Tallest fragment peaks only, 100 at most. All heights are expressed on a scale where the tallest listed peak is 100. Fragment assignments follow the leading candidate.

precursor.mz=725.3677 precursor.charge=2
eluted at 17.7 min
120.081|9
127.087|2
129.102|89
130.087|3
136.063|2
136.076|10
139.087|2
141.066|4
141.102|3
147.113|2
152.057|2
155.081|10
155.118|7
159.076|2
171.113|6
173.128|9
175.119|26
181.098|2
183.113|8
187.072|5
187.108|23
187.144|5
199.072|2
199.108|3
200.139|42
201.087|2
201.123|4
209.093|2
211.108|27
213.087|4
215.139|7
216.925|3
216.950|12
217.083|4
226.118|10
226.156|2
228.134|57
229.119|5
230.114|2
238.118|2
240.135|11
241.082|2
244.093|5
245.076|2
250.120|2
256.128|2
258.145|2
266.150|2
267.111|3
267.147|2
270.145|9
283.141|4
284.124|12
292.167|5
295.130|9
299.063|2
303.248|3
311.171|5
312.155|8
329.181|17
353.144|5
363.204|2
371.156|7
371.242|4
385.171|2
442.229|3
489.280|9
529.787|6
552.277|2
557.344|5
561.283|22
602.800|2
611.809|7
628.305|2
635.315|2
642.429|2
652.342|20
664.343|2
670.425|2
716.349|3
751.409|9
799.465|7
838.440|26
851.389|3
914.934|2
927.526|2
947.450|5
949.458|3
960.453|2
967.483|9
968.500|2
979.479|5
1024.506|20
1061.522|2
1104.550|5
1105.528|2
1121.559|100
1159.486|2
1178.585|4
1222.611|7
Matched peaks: 175.119 y1, 489.280 y4, 652.342 y5, 751.409 y6, 838.440 y7, 967.483 y8, 1024.506 y9, 1121.559 y10, 561.283 y10^2+, 1222.611 y11, 611.809 y11^2+, 228.134 b2, 329.181 b3, 635.315 y5-NH3, 552.277 y10-H2O^2+, 602.800 y11-H2O^2+, 211.108 b2-NH3, 311.171 b3-H2O, 312.155 b3-NH3, 200.139 a2, 127.087 int. PG-CO, 155.081 int. PG, 159.076 int. GE-CO, 171.113 int. TP-CO, 181.098 int. TP-H2O, 187.072 int. GE, 187.108 int. SV, 187.144 int. LT-CO, 199.072 int. ES-H2O, 199.108 int. TP, 215.139 int. LT, 217.083 int. ES, 238.118 int. TPG-H2O, 240.135 int. EK-H2O, 256.128 int. TPG, 258.145 int. EK, 284.124 int. PGE, 371.156 int. PGES, 385.171 int. TPGE, 136.076 immonium Y
Candidate: NLTPGESVYGEKR
P(correct): 99%
Other possibilities: none in contention
Mods: none
Formula: C62H100N18O22
Calculated mass: 1448.7260 Da
Error: -3.5 ppm
Intensity explained: 63%
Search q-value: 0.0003
Precursor neutral mass: 1448.721 Da
Stretches of unproven order: N1-L2, G10-K12

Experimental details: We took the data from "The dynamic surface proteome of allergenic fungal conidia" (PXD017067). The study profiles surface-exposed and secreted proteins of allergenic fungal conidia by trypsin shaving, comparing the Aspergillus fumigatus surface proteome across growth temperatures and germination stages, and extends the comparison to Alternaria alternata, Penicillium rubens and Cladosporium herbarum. Recorded for this sample: organism: Alternaria alternata; material: resting conidia. Proteins were digested with trypsin. Tandem mass spectra were obtained on Q Exactive.